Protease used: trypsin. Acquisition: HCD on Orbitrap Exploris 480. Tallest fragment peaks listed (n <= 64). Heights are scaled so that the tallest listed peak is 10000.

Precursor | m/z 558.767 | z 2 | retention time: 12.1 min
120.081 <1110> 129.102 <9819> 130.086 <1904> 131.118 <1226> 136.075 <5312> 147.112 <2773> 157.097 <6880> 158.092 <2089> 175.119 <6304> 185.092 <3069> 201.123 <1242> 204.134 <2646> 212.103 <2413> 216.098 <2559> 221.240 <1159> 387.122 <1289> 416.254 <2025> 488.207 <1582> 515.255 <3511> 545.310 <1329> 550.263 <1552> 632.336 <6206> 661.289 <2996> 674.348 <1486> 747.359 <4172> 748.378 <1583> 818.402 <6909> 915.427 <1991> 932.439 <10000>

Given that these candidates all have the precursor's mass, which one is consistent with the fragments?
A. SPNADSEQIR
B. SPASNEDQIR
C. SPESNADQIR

A = SPNADSEQIR.

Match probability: 0.99
Peak labels: 932.439 y8, 818.402 y7, 157.097 a2, 175.119 y1, 632.336 y5, 747.359 y6, 515.255 y9++, 185.092 b2, 212.103 int(PN), 158.092 y1-NH3, 416.254 y3, 915.427 y8-NH3, 550.263 precursor-NH3++, 545.310 y4